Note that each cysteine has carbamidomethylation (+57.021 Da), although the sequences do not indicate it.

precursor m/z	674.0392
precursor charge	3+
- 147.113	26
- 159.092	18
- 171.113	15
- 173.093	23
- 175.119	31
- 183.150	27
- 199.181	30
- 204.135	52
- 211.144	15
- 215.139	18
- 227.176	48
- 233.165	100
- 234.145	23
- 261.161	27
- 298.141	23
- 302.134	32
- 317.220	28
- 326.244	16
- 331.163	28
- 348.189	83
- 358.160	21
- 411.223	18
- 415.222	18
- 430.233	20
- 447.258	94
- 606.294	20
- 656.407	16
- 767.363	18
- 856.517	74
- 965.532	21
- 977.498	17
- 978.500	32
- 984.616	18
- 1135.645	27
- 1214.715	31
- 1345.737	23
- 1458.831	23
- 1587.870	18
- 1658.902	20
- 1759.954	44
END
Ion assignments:
m/z 147.11: y1 +K
m/z 204.14: y2 +G
m/z 317.22: y3 +L
m/z 856.52: y8
m/z 984.62: y9 +K
m/z 1345.74: y12 +MTE
m/z 1458.83: y13 +L
m/z 1587.87: y14 +E
m/z 1658.90: y15 +A
m/z 1759.95: y16 +T
m/z 261.16: b2 +LF
m/z 233.17: a2
m/z 302.13: internal-TAE
m/z 415.22: internal-TAEL
Matches:
1. LFTAELMTEKPDLTLLGK [99%]
Modifications: none
Theoretical neutral mass: 2019.0962 Da
Error: -0.2 ppm
Matched intensity: 41%
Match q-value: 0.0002
Protein: 4-aminobutyrate aminotransferase PuuE (puuE, A0ABY3ZBS2)
Species: Streptomyces rimosus
Neutral mass: 2019.096 Da
Order not fixed by the main ion series: L1-F2, M7-E9, P11-L15

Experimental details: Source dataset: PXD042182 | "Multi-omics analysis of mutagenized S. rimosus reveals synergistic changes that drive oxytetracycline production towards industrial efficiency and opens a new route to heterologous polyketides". Sample: Streptomyces rimosus subsp. rimosus. Conditions of this sample: material: cells. Proteins were subjected to digestion with trypsin. The instrument used was Q Exactive HF. Note that fragments of known charge are reported as if singly charged.